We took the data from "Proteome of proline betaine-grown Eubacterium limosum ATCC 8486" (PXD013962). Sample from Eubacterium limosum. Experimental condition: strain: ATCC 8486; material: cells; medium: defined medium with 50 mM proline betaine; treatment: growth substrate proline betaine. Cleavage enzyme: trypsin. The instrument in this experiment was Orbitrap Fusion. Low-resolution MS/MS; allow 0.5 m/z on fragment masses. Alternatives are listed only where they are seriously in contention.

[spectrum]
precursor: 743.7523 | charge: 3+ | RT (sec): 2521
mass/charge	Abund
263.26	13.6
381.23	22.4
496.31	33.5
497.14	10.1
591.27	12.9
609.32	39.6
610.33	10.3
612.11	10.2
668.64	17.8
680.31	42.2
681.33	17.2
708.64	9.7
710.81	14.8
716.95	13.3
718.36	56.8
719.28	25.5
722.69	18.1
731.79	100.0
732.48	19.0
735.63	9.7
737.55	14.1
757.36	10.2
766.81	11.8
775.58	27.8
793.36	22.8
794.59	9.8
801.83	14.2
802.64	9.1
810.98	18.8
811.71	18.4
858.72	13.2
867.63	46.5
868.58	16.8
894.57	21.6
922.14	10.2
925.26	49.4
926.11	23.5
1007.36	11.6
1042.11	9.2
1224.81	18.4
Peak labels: 381.23 y3 | 496.31 y4 | 497.14 y4 13C | 591.27 y5-H2O | 609.32 y5 | 610.33 y5 13C | 612.11 b12++ | 668.64 b13++ | 680.31 y6 | 681.33 y6 13C | 775.58 b15++ | 793.36 y7 | 810.98 b16++ | 858.72 b17-H2O++ | 867.63 b17++ | 894.57 y8 | 925.26 b18++ | 1007.36 y9
Leading candidate: EIKPDIIGISGVLTLAIDSM(ox)K
Chance of being right: 90%
Not ruled out: nothing close
Molecular formula: C99H173N23O32S; Calculated mass: 2228.2338 Da; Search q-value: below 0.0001; Protein: Quaternary-amine-specific corrinoid protein (mtqC, P0DX07); Species: Eubacterium limosum; Order not fixed by the main ion series: E1-V12, S19-K21